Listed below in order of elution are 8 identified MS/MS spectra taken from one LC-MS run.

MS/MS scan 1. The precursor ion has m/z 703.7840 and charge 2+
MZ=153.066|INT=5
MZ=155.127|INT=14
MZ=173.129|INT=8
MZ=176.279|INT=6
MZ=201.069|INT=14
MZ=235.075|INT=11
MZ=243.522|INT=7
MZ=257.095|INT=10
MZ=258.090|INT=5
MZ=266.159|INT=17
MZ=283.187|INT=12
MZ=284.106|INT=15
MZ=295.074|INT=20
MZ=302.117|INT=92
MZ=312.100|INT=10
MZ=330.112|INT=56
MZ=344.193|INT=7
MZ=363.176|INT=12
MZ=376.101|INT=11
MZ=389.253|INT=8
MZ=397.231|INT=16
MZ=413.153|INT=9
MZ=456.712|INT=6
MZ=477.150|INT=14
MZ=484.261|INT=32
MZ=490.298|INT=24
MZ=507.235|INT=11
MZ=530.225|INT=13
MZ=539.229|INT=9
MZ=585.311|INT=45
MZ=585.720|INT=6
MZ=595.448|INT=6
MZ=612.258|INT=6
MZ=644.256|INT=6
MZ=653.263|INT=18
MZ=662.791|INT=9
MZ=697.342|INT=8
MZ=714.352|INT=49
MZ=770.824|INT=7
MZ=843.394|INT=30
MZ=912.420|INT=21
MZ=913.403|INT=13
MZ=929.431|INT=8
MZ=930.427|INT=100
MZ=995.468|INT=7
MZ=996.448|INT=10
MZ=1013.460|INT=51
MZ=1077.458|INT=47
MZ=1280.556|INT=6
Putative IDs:
1. TC[+125.0477]M[+15.9949]SEETSNQK[+8.0142] (strong)
Fragment ions:
y8	930.427
a2	302.117
b2	330.112
y9-CH4SO	1013.460
y6	714.352
y9	1077.458
y5	585.311
y4	484.261
y7	843.394
y8-H2O	912.420
y10++	653.263
y2-NH3	266.159
y3	397.231
y1	155.127
b3	477.150
y8-NH3	913.403
y9-H2O++	530.225
y2	283.187
y9-CH4SO++	507.235
int. M[+15.9949]S	235.075
int. C[+125.0477]M[+15.9949]	376.101
b2-H2O	312.100
y9++	539.229
y10-H2O++	644.256
y8-H2O++	456.712

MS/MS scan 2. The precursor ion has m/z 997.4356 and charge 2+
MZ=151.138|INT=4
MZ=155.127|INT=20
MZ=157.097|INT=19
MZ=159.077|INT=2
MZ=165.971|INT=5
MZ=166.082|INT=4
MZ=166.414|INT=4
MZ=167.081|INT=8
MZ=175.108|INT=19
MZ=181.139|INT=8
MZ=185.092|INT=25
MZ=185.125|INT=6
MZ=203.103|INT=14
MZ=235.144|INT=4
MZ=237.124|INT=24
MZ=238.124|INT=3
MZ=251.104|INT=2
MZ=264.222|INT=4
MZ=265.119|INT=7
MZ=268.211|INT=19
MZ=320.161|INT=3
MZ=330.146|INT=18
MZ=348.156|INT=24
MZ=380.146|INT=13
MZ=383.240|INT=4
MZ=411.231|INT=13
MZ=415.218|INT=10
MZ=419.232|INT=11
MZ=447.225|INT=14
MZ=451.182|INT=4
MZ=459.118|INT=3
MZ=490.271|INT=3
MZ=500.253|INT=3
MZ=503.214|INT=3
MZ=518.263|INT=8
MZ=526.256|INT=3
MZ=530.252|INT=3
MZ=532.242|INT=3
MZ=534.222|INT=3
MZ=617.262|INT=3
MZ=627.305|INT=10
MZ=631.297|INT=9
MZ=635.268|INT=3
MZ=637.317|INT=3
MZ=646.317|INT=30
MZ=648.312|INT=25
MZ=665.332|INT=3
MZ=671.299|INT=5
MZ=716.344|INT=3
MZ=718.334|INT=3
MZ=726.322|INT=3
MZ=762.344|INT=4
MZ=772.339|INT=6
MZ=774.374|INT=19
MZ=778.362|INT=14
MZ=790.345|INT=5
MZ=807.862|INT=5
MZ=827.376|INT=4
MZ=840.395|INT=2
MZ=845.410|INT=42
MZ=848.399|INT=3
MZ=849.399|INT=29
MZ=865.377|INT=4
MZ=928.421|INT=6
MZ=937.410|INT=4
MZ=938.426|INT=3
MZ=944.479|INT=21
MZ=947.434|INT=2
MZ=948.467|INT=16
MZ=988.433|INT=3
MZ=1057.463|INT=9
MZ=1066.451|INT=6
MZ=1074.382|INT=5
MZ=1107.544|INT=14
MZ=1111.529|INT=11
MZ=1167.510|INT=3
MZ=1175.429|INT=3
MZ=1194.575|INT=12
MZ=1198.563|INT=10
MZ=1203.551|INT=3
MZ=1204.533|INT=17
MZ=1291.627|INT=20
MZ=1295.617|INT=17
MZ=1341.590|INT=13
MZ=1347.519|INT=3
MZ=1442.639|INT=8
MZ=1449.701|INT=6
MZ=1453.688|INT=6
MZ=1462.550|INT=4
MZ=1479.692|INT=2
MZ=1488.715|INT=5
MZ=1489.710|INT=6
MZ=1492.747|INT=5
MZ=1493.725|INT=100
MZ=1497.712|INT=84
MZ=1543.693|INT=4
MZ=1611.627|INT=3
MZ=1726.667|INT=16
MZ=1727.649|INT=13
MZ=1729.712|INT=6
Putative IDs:
1. TYDATTHFETTC[+125.0477]DDIK[+8.0142] (strong)
Fragment ions:
a2	237.124
y1	155.127
y2	268.211
y9	1204.533
b14	1726.667
b3	380.146
y10	1341.590
y8	1057.463
y11	1442.639
b2	265.119
y12++	772.339
y7	928.421
b9	1066.451
y13++	807.862
b7	790.345
y10++	671.299
y6	827.376
y12	1543.693
b8	937.410
y14++	865.377
b4	451.182
a7	762.344
y3	383.240
int. C[+125.0477]DD	459.118
b10	1167.510
prec-H2O++	988.433
y5	726.322
b6-H2O	635.268
b5-H2O	534.222
b13	1611.627

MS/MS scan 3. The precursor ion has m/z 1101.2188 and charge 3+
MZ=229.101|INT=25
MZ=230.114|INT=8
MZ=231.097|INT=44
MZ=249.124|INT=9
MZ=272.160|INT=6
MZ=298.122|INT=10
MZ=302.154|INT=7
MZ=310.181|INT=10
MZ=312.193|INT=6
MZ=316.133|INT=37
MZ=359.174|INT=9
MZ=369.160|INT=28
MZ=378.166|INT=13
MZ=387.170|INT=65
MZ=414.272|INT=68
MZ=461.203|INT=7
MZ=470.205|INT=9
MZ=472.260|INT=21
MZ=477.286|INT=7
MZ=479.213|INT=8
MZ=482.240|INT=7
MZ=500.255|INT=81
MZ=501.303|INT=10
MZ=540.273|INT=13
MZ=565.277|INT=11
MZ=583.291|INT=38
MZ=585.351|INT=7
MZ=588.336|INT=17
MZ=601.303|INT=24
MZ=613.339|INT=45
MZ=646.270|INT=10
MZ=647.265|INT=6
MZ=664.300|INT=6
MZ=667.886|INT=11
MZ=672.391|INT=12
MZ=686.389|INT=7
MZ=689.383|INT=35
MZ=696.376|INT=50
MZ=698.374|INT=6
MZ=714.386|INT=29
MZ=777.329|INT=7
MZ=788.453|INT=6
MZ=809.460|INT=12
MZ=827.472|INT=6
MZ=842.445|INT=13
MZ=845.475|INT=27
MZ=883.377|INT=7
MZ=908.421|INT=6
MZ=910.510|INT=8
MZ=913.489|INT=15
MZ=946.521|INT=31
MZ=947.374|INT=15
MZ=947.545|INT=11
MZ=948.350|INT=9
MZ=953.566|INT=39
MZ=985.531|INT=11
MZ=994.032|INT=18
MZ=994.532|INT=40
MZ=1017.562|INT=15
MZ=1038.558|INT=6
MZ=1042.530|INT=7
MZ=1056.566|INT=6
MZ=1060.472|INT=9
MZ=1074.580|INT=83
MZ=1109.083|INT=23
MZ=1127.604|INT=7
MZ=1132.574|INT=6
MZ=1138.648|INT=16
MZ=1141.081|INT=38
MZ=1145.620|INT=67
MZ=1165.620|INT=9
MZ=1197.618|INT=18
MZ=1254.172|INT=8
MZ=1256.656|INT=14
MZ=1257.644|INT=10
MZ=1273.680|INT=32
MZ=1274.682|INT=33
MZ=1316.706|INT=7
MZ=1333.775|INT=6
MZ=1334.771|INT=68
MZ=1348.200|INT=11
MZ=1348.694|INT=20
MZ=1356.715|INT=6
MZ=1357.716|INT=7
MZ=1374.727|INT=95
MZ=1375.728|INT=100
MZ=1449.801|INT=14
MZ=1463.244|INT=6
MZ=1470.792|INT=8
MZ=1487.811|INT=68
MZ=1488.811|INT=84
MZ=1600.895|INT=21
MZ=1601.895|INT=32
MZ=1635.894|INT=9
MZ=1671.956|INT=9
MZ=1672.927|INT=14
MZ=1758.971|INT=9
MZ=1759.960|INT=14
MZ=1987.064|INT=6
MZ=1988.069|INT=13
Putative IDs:
1. TEFTQGMILPTM(ox)NGESVDPVGQPALK(+4)TEER(+6) (very strong)
Calculated mass: 3300.6251 Da | Share of listed intensity explained: 20% | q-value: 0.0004 | Residues the ladder does not order: T1-E2, P10-E15, S16-V17, P19-V20, G21-Q22, P23-L25, T27-E28, E29-R30
Fragment ions:
y12	1334.771
b2	231.097
y8	953.566
y21++	1141.081
y25++ 13C	1348.694
y22++	1197.618
y10	1138.648
y13	1449.801
b3	378.166
y4	540.273
y5	672.391
y15-H2O++	809.460
y12++	667.886
y25++	1348.200
y2	310.181
y22-CH4SO++	1165.620
y15	1635.894
y23++	1254.172
b4	479.213
b7-H2O	777.329
b4-H2O	461.203
y8++	477.286
b8	908.421
b6-NH3	647.265
b6	664.300
y21-NH3++	1132.574

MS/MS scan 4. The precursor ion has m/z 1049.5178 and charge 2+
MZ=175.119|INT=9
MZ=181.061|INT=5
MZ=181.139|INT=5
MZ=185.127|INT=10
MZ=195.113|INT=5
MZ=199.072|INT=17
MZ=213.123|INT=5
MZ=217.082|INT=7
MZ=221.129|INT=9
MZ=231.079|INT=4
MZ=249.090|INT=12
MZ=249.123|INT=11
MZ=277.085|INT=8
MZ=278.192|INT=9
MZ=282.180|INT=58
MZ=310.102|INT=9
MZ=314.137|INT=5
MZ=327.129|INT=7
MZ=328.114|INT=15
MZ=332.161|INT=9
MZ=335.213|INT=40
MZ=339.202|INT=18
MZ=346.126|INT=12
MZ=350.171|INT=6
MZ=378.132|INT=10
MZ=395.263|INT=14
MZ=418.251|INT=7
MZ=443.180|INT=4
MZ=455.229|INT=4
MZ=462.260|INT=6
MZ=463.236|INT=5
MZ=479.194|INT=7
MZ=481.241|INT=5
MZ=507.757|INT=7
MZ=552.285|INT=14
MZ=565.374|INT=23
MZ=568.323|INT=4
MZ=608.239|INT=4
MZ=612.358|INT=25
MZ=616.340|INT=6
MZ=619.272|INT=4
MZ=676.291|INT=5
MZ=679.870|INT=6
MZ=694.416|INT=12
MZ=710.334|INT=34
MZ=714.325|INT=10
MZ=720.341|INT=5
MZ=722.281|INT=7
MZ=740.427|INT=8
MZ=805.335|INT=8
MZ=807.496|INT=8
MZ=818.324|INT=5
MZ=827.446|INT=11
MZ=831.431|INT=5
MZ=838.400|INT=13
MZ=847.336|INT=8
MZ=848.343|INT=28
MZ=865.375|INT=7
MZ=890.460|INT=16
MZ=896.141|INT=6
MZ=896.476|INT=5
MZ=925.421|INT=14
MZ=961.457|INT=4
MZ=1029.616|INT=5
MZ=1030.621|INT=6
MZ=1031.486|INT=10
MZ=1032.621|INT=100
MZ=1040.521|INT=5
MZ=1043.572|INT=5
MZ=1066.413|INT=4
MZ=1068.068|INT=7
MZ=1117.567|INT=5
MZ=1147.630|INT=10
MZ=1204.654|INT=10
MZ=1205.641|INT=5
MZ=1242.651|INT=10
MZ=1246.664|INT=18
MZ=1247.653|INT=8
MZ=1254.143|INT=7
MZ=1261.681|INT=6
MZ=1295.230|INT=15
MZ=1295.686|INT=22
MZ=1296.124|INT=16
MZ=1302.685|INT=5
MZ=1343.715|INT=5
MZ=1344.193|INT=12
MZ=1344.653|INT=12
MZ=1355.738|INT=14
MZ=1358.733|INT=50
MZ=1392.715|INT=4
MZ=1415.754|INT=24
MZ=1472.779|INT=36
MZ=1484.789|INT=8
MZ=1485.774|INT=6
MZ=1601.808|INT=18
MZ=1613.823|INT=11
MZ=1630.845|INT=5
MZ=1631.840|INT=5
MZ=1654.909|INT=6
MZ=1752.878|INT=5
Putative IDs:
1. TFTM(ox)EGGPGGDPQLEGLIPR(+10) (very strong)
Calculated mass: 2097.0076 Da | Share of listed intensity explained: 42% | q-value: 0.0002 | Residues the ladder does not order: T1-F2, P12-Q13, G16-L17
Fragment ions:
y9	1032.621
y2	282.180
y13	1358.733
y15	1472.779
y14	1415.754
y5	565.374
y16	1601.808
int. PQL	339.202
y3	395.263
y6	694.416
b2	249.123
int. TM(ox)E	378.132
y11	1204.654
y10	1147.630
y1	185.127
b3-H2O	332.161
a2	221.129
y7	807.496
b7-H2O	722.281
int. PGGD	327.129
b4-H2O	479.194
y12	1261.681
b3	350.171
y13++	679.870
b7-CH4SO	676.291
b11	1066.413
b6-CH4SO	619.272
b5-H2O	608.239

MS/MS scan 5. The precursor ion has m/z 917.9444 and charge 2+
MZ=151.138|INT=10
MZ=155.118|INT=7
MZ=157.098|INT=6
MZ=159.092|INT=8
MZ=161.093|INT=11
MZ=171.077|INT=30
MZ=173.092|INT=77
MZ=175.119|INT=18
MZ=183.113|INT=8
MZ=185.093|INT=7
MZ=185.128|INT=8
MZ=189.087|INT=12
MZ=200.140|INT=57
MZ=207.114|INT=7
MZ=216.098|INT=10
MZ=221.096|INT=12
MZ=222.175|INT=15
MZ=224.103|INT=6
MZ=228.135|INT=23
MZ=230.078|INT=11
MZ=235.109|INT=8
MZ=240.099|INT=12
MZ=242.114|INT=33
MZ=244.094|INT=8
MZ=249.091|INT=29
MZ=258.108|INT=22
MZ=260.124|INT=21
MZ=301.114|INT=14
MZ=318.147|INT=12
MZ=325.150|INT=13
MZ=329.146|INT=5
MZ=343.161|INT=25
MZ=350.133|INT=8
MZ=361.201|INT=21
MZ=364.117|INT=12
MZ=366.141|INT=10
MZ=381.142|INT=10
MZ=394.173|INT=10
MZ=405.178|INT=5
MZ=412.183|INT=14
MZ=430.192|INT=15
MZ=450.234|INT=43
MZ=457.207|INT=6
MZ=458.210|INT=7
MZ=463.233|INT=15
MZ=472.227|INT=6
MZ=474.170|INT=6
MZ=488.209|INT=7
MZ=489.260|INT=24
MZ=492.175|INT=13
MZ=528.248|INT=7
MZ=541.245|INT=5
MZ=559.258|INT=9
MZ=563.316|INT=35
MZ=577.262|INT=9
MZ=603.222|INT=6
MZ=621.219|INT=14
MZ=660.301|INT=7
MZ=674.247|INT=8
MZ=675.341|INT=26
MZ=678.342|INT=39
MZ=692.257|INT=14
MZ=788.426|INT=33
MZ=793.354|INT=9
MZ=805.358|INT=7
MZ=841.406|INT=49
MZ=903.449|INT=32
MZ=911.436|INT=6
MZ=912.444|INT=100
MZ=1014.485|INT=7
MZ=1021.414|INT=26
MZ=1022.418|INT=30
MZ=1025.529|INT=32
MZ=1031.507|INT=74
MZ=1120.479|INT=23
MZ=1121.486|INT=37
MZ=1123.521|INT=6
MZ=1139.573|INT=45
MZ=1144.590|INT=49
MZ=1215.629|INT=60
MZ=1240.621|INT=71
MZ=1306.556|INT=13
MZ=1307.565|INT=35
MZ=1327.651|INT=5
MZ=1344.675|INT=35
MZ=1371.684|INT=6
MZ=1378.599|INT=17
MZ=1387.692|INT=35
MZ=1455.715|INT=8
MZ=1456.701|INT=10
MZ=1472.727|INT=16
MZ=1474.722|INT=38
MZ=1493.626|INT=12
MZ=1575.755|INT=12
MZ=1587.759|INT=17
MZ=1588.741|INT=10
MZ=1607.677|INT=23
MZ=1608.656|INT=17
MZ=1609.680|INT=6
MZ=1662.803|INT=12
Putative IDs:
1. TASTSFTNIAYDLC[+125.0477]AK[+4.0251] (strong)
Fragment ions:
y7	912.444
b2	173.092
y10	1240.621
y6	841.406
y9	1139.573
y3	450.234
y5	678.342
y12	1474.722
y4	563.316
y11	1387.692
b3-H2O	242.114
y8	1025.529
b4-H2O	343.161
b3	260.124
y2	222.175
b5-H2O	430.192
y14	1662.803
y12-H2O	1456.701
y1	151.138
b6-H2O	577.262
int. AYD	350.133

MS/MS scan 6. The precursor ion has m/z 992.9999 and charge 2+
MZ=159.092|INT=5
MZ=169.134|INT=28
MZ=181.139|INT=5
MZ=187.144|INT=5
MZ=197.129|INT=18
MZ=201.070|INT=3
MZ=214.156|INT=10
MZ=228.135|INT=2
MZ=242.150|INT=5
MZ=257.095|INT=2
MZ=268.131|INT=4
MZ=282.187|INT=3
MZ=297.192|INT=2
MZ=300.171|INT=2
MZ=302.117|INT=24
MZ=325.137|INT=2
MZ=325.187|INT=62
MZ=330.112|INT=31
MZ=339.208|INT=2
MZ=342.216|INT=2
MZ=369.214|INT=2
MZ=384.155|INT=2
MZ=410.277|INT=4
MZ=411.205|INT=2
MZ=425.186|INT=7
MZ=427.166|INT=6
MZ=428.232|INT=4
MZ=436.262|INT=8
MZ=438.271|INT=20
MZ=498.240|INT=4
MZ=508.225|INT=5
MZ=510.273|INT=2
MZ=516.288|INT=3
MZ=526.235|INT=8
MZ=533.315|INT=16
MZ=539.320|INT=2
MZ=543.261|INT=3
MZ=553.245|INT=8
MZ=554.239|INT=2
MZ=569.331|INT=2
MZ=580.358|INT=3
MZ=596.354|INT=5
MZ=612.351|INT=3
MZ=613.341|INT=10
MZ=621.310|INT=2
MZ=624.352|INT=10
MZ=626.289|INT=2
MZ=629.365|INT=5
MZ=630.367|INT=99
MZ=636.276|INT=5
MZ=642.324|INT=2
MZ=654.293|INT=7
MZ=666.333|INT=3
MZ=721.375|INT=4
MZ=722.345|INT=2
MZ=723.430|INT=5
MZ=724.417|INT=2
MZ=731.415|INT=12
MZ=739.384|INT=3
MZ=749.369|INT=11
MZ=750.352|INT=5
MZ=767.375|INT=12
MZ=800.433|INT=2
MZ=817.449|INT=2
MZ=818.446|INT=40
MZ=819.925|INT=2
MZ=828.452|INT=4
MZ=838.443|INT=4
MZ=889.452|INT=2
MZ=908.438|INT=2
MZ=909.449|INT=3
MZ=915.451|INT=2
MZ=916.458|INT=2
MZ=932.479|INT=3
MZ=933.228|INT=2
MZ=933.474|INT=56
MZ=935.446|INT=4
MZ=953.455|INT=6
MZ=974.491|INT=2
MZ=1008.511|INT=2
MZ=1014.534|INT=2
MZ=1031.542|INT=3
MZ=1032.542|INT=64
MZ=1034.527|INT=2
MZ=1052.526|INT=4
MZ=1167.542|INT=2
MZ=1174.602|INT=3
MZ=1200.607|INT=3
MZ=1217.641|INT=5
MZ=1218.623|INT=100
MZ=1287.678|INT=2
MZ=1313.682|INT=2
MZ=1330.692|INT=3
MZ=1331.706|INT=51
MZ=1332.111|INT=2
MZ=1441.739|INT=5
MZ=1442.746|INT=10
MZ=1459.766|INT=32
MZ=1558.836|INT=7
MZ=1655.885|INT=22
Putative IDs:
1. TC[+125.0477]PVQLWVDSTPPPGTR[+6.0201] (strong)
Fragment ions:
y11	1218.623
y6	630.367
y10	1032.542
int. PVQ	325.187
y9	933.474
y12	1331.706
y8	818.446
y13	1459.766
b2	330.112
int. PV-CO	169.134
a2	302.117
y15	1655.885
int. PVQL	438.271
int. PV	197.129
y5	533.315
b6	767.375
y7	731.415
b6-H2O	749.369
int. QL-CO	214.156
y6-NH3	613.341
int. PVQLW	624.352
y13-NH3	1442.746
b4	526.235
int. C[+125.0477]PVQ	553.245
y4	436.262
y14	1558.836
int. C[+125.0477]PV	425.186
b5	654.293
b3	427.166
b7	953.455
imm. W	159.092
b5-H2O	636.276
b4-H2O	508.225
y1	181.139
int. QL	242.150
b6-NH3	750.352
int. QLW	428.232
y15++	828.452
a4	498.240
b8	1052.526
b7-H2O	935.446
y13-H2O++	721.375
y6-H2O	612.351
a6	739.384
y2	282.187
y5-NH3	516.288
y11-H2O	1200.607
int. LW	300.171
int. VQ	228.135
y8-H2O	800.433
y3	339.208
b9	1167.542
y10-H2O	1014.534

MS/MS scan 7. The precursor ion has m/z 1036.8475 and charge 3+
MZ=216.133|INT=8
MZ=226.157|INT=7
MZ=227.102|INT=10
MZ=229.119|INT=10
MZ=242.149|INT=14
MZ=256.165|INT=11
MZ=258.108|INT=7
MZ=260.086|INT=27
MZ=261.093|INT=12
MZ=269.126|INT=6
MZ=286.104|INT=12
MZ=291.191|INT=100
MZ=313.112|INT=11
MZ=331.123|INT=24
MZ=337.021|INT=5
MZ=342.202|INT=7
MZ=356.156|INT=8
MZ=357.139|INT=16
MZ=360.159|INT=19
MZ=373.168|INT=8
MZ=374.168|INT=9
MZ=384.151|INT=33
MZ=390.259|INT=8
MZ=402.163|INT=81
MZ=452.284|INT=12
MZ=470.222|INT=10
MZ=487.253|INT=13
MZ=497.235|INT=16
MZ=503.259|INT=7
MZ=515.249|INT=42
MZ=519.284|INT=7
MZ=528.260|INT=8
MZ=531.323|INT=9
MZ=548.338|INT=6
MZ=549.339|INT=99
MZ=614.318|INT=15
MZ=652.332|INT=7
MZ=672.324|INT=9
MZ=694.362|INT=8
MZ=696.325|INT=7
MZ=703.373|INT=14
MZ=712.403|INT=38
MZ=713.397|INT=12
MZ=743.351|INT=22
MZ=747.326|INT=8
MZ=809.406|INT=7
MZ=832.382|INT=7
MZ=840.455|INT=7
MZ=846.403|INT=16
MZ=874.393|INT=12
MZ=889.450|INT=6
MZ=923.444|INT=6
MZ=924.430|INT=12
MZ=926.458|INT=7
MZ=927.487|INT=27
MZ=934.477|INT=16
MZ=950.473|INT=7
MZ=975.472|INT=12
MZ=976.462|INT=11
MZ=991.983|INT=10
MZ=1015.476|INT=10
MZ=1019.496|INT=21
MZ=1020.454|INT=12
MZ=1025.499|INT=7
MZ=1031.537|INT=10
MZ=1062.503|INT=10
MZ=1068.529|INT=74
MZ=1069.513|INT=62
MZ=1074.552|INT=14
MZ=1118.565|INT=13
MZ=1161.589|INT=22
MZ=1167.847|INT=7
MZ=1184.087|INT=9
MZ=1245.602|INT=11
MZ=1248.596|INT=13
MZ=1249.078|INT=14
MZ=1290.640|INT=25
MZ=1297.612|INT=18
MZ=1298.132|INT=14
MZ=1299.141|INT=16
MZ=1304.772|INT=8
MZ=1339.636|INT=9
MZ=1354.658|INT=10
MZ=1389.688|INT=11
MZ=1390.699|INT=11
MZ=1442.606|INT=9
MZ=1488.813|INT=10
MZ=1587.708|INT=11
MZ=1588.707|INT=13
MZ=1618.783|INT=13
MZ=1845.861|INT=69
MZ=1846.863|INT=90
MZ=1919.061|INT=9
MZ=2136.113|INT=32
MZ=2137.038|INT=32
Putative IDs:
1. SGDAAIVEMVPGK[+8.0142]PMC[+125.0477]VESFSQYPPLGR[+10.0083] (strong)
Fragment ions:
int. PGK[+8.0142]	291.191
y5	549.339
y15 13C	1846.863
b5	402.163
y18++	1068.529
y15	1845.861
b6	515.249
y6	712.403
b5-H2O	384.151
b3	260.086
y8	927.487
y11	1290.640
b4	331.123
y10	1161.589
b8	743.351
int. VEM	360.159
y22++	1297.612
b6-H2O	497.235
a9	846.403
b7	614.318
y9	1074.552
y2	242.149
a6	487.253
b9	874.393
y4	452.284
y12 13C	1390.699
y12	1389.688
int. AAI	256.165
b4-H2O	313.112
int. VE	229.119
a5	374.168
int. VPGK[+8.0142]	390.259
y25+++	950.473
y7	840.455
int. PGK[+8.0142]PM	519.284
int. DAA	258.108
int. IVE	342.202
y15++	923.444

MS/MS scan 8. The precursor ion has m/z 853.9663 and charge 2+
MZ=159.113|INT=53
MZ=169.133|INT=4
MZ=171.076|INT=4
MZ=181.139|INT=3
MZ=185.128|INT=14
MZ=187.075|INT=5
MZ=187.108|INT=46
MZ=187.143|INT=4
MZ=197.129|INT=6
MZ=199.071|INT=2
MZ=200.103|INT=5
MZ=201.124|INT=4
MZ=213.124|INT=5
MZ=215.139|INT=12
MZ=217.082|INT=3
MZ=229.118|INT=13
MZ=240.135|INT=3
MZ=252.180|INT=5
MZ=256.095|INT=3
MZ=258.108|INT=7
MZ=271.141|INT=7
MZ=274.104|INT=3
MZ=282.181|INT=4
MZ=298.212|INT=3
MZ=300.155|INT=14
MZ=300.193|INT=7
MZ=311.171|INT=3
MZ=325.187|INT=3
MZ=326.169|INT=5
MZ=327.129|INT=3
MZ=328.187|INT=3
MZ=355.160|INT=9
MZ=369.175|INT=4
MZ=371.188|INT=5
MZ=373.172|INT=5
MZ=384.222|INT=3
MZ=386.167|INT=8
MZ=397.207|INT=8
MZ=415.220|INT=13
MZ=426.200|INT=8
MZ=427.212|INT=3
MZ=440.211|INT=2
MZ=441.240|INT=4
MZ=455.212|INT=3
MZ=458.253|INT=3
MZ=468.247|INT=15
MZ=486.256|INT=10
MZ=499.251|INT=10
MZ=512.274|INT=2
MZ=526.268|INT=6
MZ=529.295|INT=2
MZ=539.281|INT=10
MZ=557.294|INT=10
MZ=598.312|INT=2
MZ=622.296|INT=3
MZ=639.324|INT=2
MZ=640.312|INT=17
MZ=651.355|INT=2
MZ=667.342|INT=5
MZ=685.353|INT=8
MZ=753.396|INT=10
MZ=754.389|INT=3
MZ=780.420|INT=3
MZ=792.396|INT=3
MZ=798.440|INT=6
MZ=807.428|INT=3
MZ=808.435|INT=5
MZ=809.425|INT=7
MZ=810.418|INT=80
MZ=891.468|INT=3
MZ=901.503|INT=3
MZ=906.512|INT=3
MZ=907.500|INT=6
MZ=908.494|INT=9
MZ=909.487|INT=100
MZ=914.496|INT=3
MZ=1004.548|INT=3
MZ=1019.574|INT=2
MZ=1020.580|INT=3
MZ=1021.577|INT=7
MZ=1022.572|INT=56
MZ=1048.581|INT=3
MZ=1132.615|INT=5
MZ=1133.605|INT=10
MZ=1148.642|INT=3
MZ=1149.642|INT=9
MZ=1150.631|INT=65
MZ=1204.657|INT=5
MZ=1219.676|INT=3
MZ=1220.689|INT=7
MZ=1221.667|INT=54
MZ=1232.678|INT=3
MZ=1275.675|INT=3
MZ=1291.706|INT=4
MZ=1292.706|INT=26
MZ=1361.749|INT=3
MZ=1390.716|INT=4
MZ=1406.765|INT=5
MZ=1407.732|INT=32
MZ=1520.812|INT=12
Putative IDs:
1. SVLDAAQIVGLNC[+125.0477]LR[+10.0083] (strong)
Fragment ions:
y7	909.487
y6	810.418
y9	1150.631
y8	1022.572
y10	1221.667
a2	159.113
b2	187.108
y12	1407.732
y11	1292.706
y4	640.312
b5-H2O	468.247
int. LDA	300.155
y1	185.128
b4	415.220
int. LD	229.118
y13	1520.812
y5	753.396
b6	557.294
b6-H2O	539.281
y9-NH3	1133.605
b5	486.256
b7	685.353
b4-H2O	397.207
int. DAAQ	386.167
int. DAA	258.108
b3	300.193
int. AAQ	271.141
y3	526.268
b8	798.440
b7-H2O	667.342
int. AQ	200.103
y12-NH3	1390.716
int. LD-CO	201.124
b3-H2O	282.181
int. AAQI	384.222
int. VLD	328.187
y11-NH3	1275.675
b8-H2O	780.420
y2	298.212
a6	529.295

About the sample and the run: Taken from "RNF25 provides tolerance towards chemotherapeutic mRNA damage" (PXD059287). Source organism: Homo sapiens. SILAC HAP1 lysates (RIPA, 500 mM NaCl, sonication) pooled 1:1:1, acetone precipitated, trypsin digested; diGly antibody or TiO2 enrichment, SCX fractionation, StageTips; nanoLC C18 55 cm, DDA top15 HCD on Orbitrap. The sample: strain: HAP1; material: cells; dose: 5 µM; time: 4 hours; extract: diGly (ubiquitin remnant) peptide enrichment. The digesting enzyme was trypsin. Spectra from Q Exactive Plus, fragmentation method HCD.